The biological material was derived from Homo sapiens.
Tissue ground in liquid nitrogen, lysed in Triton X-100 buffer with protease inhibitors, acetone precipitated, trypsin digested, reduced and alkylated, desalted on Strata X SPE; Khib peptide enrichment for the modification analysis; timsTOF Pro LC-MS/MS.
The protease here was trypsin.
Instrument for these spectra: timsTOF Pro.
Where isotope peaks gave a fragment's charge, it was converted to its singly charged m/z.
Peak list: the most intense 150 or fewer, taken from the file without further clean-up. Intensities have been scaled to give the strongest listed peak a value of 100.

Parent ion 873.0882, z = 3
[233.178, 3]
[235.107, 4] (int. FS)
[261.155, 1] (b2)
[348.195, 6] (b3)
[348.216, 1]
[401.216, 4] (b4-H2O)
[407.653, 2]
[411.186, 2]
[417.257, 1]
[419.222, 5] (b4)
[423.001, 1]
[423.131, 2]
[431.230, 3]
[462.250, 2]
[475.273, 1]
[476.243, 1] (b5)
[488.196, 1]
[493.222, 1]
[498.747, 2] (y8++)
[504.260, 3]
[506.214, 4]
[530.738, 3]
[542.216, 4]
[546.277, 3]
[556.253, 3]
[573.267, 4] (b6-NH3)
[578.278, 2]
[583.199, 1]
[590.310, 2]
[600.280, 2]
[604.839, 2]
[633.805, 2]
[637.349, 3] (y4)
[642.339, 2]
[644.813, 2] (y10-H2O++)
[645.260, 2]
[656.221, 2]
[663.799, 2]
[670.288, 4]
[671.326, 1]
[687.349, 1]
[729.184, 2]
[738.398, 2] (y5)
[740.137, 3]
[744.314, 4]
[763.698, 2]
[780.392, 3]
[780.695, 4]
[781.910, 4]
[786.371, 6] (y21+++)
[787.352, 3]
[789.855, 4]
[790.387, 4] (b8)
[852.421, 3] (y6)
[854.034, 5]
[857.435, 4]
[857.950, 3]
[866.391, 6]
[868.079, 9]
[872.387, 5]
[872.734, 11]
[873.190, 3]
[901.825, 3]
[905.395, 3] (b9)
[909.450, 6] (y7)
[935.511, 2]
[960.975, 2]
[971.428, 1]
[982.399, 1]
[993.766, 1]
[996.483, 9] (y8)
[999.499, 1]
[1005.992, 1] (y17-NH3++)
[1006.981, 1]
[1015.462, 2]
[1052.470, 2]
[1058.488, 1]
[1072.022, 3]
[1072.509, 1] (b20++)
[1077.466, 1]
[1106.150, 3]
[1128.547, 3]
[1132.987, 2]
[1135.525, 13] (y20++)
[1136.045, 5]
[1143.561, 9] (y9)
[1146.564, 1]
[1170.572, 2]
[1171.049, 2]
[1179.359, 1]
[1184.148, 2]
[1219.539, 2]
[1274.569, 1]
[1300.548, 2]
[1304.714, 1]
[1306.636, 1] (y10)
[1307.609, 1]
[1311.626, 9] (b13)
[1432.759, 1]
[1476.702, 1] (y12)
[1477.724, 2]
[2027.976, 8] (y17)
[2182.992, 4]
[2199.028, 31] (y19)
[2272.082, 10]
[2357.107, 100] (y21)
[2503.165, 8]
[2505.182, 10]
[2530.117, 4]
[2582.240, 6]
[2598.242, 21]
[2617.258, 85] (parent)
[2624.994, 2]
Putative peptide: LFSAGNEADVHGIYFSGNTYLWR 0.99
Modified residues: none
Formula: C121H169N31O35
Precursor mass error: +1.2 ppm
Intensity explained: 55%
Cleavages seen: 16 of 22
Protein: Ceruloplasmin (CP, P00450)
Location: 646-668
Organism: Homo sapiens
Precursor neutral mass: 2616.243 Da
Peptide ends: one end was not made by the enzyme